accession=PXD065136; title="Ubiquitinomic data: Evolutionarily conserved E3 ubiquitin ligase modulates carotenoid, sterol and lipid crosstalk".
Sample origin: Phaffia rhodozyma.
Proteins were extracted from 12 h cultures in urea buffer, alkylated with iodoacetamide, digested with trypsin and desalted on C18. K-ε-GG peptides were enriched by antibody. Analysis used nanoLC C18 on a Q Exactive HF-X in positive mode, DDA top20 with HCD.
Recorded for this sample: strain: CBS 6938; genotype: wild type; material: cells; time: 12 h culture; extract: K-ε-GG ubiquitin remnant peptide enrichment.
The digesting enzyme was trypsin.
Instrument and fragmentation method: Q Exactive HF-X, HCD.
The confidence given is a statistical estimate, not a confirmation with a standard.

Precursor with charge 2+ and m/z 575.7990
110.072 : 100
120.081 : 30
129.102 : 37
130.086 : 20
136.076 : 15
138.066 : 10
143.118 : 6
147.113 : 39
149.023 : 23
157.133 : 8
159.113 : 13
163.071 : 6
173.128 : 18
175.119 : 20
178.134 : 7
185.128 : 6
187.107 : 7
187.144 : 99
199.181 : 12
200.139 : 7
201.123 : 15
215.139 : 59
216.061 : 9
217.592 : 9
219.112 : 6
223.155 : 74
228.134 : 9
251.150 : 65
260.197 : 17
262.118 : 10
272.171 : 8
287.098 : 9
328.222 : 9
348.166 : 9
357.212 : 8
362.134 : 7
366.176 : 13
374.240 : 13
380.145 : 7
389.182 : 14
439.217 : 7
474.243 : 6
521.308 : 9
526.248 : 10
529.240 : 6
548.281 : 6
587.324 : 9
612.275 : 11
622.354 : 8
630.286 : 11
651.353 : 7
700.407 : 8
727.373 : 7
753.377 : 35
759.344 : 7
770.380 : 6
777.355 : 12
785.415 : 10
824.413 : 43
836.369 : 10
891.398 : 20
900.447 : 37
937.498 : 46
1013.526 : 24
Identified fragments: 147.113: y1 +K; 260.197: y2 +L; 374.240: y3 +N; 521.308: y4 +F; 622.354: y5 +T; 785.415: y6 +Y; 900.447: y7 +D; 1013.526: y8 +L; 251.150: b2 +HL; 366.176: b3 +D; 529.240: b4 +Y; 630.286: b5 +T; 777.355: b6 +F; 389.182: b6^2+; 891.398: b7 +N; 129.102: y1-18; 130.086: y1-17; 357.212: y3-17; 348.166: b3-18; 612.275: b5-18; 759.344: b6-18; 223.155: a2; 200.139: NL-28 internal; 228.134: NL internal; 262.118: FN internal; 362.134: DYT-18 internal; 380.145: DYT internal; 110.072: Imm-H; 120.081: Imm-F; 136.076: Imm-Y
Assignment: HLDYTFNLK
Chance of being right: 99%
Lower-ranked matches: n/a
Modifications: none | Calculated monoisotopic mass: 1149.5819 Da | Mass error: +1.4 ppm | Matched intensity: 54% | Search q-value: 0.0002 | Organism: Phaffia rhodozyma